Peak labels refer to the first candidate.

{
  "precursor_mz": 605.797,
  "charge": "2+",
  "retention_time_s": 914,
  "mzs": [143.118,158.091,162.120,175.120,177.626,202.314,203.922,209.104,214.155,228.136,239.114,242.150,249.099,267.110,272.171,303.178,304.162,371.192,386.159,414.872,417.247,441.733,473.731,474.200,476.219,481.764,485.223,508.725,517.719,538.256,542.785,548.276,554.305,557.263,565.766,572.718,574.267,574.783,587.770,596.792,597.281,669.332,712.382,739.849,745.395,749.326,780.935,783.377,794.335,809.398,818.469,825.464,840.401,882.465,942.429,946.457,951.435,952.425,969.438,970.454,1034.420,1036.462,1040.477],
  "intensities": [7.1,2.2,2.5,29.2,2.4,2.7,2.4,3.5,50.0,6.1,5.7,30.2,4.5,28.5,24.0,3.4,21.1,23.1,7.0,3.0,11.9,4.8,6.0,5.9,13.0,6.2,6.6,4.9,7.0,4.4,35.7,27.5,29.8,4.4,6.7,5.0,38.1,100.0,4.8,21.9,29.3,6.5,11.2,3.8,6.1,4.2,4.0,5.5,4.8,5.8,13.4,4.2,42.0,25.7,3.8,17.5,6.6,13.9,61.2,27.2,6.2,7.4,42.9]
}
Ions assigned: 969.438 is y8+, 214.155 is a2+, 1040.477 is y9+, 840.401 is y7+, 242.150 is b2+, 554.305 is y4+, 597.281 is parent-NH3++, 175.120 is y1+, 371.192 is b3+, 596.792 is parent-H2O++, 304.162 is y2+, 476.219 is y8-H2O++, 417.247 is y3+, 1036.462 is b9+, 143.118 is a1+, 485.223 is y8++, 951.435 is y8-H2O+, 669.332 is y5+, 783.377 is y6+, 794.335 is b7+, 158.091 is y1-NH3+
Call: [Acetyl]-KAEGNDHIER (prob. 98%)
PTMs: acetylation on the N-terminus | Molecular formula: C49H79N17O19 | Calculated mass: 1209.5738 Da | Measured neutral mass: 1209.579 Da

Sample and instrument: The sample was obtained from Homo sapiens. The sample: run type: fraction series; strain: Jurkat; material: cell lysate; extract: ubiquitinated peptides (COFRADIC enrichment); method: Q Exactive. The fragmentation method was HCD.